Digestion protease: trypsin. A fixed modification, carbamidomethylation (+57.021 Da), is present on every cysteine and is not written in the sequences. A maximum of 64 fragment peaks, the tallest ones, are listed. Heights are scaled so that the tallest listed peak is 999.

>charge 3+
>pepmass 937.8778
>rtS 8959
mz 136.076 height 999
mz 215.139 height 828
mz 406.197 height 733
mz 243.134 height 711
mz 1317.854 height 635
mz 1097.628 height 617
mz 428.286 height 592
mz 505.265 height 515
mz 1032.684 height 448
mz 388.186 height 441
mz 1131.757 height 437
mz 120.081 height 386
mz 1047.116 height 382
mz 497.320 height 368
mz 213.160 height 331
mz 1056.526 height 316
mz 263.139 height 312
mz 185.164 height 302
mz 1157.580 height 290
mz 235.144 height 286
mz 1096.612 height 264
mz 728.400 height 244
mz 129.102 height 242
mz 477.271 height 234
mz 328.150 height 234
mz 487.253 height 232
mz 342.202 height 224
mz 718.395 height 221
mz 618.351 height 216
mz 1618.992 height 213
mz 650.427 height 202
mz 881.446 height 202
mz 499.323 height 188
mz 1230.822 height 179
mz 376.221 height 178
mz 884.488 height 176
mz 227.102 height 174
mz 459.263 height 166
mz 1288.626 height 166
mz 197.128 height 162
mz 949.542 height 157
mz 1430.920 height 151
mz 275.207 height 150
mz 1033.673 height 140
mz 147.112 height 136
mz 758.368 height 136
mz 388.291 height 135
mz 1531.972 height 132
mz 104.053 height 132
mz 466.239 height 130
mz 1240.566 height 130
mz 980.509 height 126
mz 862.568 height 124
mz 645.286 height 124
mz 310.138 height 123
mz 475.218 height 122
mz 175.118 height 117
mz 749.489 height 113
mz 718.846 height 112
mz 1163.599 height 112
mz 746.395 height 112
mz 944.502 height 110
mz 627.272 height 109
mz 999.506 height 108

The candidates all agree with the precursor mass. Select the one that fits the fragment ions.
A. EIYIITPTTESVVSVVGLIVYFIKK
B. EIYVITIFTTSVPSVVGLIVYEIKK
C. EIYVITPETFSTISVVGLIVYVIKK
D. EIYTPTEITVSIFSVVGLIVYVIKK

Best fit: C
A count of matched b and y ions gives 5 for A, 9 for B, 19 for C and 12 for D.

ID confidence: 99%
Peak annotations:
Imm-F: 120.081
y_1-H2O: 129.102
Imm-Y: 136.076
y_1: 147.112
a_2: 215.139
internal-PE: 227.102
internal-YV-CO: 235.144
b_2: 243.134
internal-YV: 263.139
y_2: 275.207
internal-TPE-H2O: 310.138
internal-TPE: 328.150
internal-IYV: 376.221
b_3-H2O: 388.186
y_3: 388.291
b_3: 406.197
internal-PETF: 475.218
a_4: 477.271
b_4-H2O: 487.253
b_4: 505.265
b_5: 618.351
y_5: 650.427
y_6: 749.489
y_7: 862.568
y_9: 1032.684
y_19^2: 1047.116
y_20^2: 1097.628
y_10: 1131.757
y_11: 1230.822
y_12: 1317.854
y_13: 1430.920
y_14: 1531.972
y_15: 1618.992
Probable second peptide in the scan: IVEYLQSYDEITAMTGDGVNDAPALK (3+), giving b_2 213.160, b_3 342.202, y_4 428.286, y_5 499.323, y_9 884.488, y_10 999.506, y_11 1056.526, y_12 1157.580, b_10 1240.566, y_13 1288.626